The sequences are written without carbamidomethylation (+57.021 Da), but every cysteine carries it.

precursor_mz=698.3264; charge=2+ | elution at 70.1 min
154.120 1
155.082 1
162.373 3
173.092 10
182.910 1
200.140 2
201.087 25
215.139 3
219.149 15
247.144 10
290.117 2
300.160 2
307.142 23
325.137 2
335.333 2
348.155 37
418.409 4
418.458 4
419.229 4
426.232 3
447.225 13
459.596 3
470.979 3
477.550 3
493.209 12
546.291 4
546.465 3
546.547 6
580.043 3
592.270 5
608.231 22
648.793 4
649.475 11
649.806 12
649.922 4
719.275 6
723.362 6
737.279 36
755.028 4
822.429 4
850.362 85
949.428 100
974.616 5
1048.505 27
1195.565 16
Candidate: AEFVVIEDGECK
Confidence: 0.99
Other contenders: -
Formula: C60H94N14O22S; Precursor mass error: -0.4 ppm; Observed mass: 1394.638 Da; Stretches of unproven order: A1-E2, G9-E10, C11-K12
Fragment annotation: 173.092 a2, 201.087 b2, 219.149 FV-CO internal, 247.144 FV internal, 290.117 y2-NH3, 307.142 y2, 348.155 b3, 419.229 a4, 447.225 b4, 493.209 y4, 546.291 b5, 608.231 y5, 719.275 y6-H2O, 737.279 y6, 850.362 y7, 949.428 y8, 1048.505 y9, 1195.565 y10

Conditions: The sample originates from Carassius carassius. The sample: material: brain; extract: phosphopeptides (TiO2 enrichment). Cleavage enzyme: trypsin. Instrument | Q Exactive.